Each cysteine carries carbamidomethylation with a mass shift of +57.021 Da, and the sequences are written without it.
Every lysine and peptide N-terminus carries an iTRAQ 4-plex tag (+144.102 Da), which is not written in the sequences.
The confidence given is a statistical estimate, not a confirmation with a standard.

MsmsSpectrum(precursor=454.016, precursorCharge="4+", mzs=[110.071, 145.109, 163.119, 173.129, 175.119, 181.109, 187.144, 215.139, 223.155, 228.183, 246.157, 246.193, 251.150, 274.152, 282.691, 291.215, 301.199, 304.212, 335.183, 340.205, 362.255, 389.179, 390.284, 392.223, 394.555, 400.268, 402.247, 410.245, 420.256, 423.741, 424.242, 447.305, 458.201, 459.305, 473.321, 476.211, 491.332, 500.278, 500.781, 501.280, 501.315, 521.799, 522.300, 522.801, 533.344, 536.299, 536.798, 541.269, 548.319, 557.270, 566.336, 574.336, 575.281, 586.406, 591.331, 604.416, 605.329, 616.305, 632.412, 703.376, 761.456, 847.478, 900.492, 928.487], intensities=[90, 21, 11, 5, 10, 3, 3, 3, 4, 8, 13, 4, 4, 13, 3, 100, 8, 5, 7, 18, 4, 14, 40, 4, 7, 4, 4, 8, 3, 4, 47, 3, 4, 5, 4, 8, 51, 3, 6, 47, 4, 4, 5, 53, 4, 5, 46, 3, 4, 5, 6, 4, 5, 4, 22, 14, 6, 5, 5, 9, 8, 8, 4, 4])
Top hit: EDSVKPGAHLTVK (probable, 90%)
Chemical formula: C72[13C]9H137N20[15N]3O23
Monoisotopic mass: 1812.0471 Da
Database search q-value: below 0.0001
What each peak is: 291.215 = y1, 390.284 = y2, 491.332 = y3, 604.416 = y4, 274.152 = b1, 389.179 = b2, 476.211 = b3, 575.281 = b4, 847.478 = b5, 424.242 = b5++, 501.280 = b7++, 536.798 = b8++, 605.329 = b9++, 473.321 = y3-H2O, 586.406 = y4-H2O, 761.456 = y12-H2O++, 458.201 = b3-H2O, 557.270 = b4-H2O, 246.157 = a1, 187.144 = int LT-CO, 215.139 = int LT, 223.155 = int HL-CO, 251.150 = int HL, 459.305 = int SVK, 574.336 = int DSVK, 110.071 = imm. H, 145.109 = tag ion

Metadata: Sample species: Mus musculus. Recorded for this sample: material: sperm; itraq mix: Cmtm4 knockout and wild type. Enzymatic digestion was performed using trypsin. Mass spectrometer used: Q Exactive.